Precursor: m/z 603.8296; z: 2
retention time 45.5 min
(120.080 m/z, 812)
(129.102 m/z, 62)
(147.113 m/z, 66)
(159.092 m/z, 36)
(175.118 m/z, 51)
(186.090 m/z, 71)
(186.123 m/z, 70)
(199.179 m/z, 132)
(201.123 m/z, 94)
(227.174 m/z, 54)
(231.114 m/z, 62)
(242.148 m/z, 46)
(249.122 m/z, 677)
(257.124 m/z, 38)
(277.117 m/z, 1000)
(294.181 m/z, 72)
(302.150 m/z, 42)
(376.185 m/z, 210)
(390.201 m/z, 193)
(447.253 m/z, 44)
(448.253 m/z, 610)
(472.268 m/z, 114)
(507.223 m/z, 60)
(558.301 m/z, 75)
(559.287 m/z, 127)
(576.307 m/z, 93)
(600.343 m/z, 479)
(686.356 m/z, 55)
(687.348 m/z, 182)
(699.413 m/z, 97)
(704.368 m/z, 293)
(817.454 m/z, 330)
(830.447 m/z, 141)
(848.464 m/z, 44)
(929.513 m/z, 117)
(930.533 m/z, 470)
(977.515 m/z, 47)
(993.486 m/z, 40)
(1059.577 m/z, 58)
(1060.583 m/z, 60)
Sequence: FELLQQPGFK
Confidence: 99%
Chemical formula: C58H87N13O15 | Calculated monoisotopic mass: 1205.6445 Da | Precursor mass error: +0.2 ppm | Backbone bonds with an ion: 8 of 9 | Neutral mass: 1205.645 Da
Labelled peaks:
mz,ion
147.113,y1
294.181,y2
448.253,y4
576.307,y5
704.368,y6
817.454,y7
930.533,y8
1059.577,y9
277.117,b2
390.201,b3
129.102,y1-H2O
559.287,y5-NH3
687.348,y6-NH3
249.122,a2
199.179,int LL-CO
227.174,int LL
242.148,int LQ
257.124,int QQ
302.150,int PGF
120.080,imm(F)
1060.583,y9 13C

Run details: Taxon: Caenorhabditis elegans. Conditions of this sample: material: embryos; treatment: heat stress (26 °C); extract: GFP-Trap immunoprecipitation. The peptides result from digestion with trypsin. Mass spectrometer: Orbitrap Exploris 480. Fragmentation method: HCD.